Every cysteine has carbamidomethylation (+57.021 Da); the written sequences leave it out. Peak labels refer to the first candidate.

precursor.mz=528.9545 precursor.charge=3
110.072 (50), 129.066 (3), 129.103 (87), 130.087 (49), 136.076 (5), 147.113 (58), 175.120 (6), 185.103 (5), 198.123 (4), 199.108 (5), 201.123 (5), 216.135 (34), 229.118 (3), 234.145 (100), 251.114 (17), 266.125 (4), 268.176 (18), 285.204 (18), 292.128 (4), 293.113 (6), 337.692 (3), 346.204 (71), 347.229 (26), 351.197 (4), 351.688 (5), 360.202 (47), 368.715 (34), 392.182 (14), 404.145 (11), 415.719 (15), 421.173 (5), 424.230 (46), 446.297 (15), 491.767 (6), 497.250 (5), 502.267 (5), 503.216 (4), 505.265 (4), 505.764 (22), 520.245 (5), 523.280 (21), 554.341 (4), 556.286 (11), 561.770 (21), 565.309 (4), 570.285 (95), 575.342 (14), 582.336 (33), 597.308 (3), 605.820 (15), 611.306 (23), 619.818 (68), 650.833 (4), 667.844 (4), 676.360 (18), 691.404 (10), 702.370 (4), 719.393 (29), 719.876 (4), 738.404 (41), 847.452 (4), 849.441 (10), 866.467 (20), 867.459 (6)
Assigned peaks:
- 147.113: y1 +K
- 234.145: y2 +S
- 347.229: y3 +I
- 446.297: y4 +V
- 575.342: y5 +E
- 738.404: y6 +Y
- 866.467: y7 +Q
- 502.267: y8^2 +H
- 650.833: y11^2 +PAE
- 285.204: b2 +KR
- 582.336: b5 +PAE
- 719.393: b6 +H
- 360.202: b6^2
- 847.452: b7 +Q
- 424.230: b7^2
- 505.764: b8^2 +Y
- 570.285: b9^2 +E
- 619.818: b10^2 +V
- 676.360: b11^2 +I
- 719.876: b12^2 +S
- 129.103: y1-18
- 130.087: y1-17
- 216.135: y2-18
- 849.441: y7-17
- 268.176: b2-17
- 565.309: b5-17
- 702.370: b6-17
- 351.197: b6-18^2
- 351.688: b6-17^2
- 415.719: b7-17^2
- 497.250: b8-17^2
- 561.770: b9-17^2
- 611.306: b10-17^2
- 667.844: b11-17^2
- 554.341: a5
- 691.404: a6
- 523.280: prec-17^3
- 201.123: IS internal
- 229.118: EV internal
- 266.125: HQ internal
- 292.128: QY internal
- 293.113: YE internal
- 392.182: YEV internal
- 421.173: QYE internal
- 505.265: YEVI internal
- 520.245: QYEV internal
- 110.072: Imm-H
- 136.076: Imm-Y
Proposed peptide: KRPAEHQYEVISK
Probability: 0.99
Monoisotopic mass: 1583.8420 Da | Precursor mass error: -0.2 ppm | Explained intensity: 84% | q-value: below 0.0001 | Source protein: Protein-export protein SecB (secB, A1B5S4) | Species: Paracoccus denitrificans | Residues whose order the peaks leave open: K1-R2, P3-E5

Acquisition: The sample under study is from Paracoccus denitrificans PD1222. Sample details: strain: PD1222; material: cells; time: mid-exponential phase; extract: SDS lysate, tryptic peptides (SP3). Enzyme used for proteolysis: trypsin. The mass spectrometer was Q Exactive.